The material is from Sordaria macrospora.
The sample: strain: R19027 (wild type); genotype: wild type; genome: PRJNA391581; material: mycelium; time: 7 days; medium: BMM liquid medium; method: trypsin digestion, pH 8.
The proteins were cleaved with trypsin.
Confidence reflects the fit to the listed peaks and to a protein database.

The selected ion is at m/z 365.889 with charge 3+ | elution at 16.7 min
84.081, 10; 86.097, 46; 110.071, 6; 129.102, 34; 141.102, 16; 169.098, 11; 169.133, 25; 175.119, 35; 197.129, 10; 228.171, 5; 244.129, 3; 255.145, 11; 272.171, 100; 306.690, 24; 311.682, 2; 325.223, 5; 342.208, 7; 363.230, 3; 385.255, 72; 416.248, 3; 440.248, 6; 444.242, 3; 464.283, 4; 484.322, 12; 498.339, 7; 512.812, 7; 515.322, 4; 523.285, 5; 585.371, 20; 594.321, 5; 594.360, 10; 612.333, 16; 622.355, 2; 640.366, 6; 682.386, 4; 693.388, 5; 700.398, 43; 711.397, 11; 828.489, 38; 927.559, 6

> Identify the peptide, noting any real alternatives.
APVKDTVLPR [very high, 99%]

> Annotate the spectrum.
immonium K-NH3 at 84.081 | immonium L/I at 86.097 | a2+ at 141.102 | b2+ at 169.098 | int PV-CO at 169.133 | y1+ at 175.119 | int PV at 197.129 | int VK at 228.171 | int KD at 244.129 | y2-NH3+ at 255.145 | y2+ at 272.171 | int PVK at 325.223 | y9+++ at 342.208 | y3+ at 385.255 | int PVKD at 440.248 | int VKDT at 444.242 | y8++ at 464.283 | y4+ at 484.322 | y9++ at 512.812 | y5+ at 585.371 | b6-H2O+ at 594.321 | b6+ at 612.333 | int PVKDTV at 640.366 | y6-H2O+ at 682.386 | b7-H2O+ at 693.388 | y6+ at 700.398 | b7+ at 711.397 | y7+ at 828.489 | y8+ at 927.559